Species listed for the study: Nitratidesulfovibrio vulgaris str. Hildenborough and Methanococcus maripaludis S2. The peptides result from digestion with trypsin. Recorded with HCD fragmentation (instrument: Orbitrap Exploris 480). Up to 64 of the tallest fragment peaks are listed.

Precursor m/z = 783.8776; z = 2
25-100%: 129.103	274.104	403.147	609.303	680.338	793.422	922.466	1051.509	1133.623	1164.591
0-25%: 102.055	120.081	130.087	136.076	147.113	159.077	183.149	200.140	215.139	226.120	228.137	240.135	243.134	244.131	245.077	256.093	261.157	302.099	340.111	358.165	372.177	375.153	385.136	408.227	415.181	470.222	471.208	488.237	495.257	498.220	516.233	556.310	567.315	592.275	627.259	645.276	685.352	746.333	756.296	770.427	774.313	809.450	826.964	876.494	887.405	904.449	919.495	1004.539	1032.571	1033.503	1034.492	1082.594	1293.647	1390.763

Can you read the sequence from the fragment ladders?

Given a precursor m/z of 783.8776 and a charge of 2+, the neutral mass equals 1565.741 Da.

Reading the y ions from the C-terminus, with water plus a proton (19.018) as the start:
y1 147.113: +128.095 = K
y2 261.157: +114.044 = N
y3 408.227: +147.070 = F
y4 495.257: +87.030 = S
y5 609.303: +114.046 = N
y6 680.338: +71.035 = A
y7 793.422: +113.084 = L/I
y8 922.466: +129.044 = E
y9 1051.509: +129.043 = E
y10 1164.591: +113.082 = L/I
y11 1293.647: +129.056 = E
What remains between the final y ion and the whole peptide (MH+)? 273.10 = a gap that could be S + W

Reading from the N-terminal end, the b series starts at a proton (1.007):
b2 159.077: +158.070 = a gap that could be A + S, or G + T
b3 274.104: +115.027 = D
b4 403.147: +129.043 = E
b5 516.233: +113.086 = L/I
b6 645.276: +129.043 = E
b7 774.313: +129.037 = E
b8 887.405: +113.092 = L/I

The steps fix [158.070 Da]DELEELANSFNK, where a mass stands for residues that they leave open. L = Leu or Ile.

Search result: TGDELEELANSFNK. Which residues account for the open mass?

The gap of 158.070 is TG, calculated 158.069.
Its calculated mass is 1565.721 Da, and the precursor gives 1565.741.

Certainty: probable, 90%
Peak identities:
ion	m/z
y1-H2O	129.10
y9	1051.51
y6	680.34
y8	922.47
b3	274.10
b4	403.15
y7	793.42
y10	1164.59
y5	609.30
y4	495.26
DE internal	245.08
immonium F	120.08
y2	261.16
y9-H2O	1033.50
a5	488.24
b5	516.23
b4-H2O	385.14
b2	159.08
b5-H2O	498.22
y3	408.23
immonium E	102.06
EL internal	243.13
a4	375.15
GDE internal	302.10
y1	147.11
y11	1293.65
b6	645.28
b6-H2O	627.26
b7	774.31
y9-NH3	1034.49
ELE internal	372.18
DEL internal	358.17
EL-CO internal	215.14
y8-H2O	904.45
b8	887.41
b3-H2O	256.09
y5-NH3	592.28
GDEL internal	415.18
y2-NH3	244.13
y1-NH3	130.09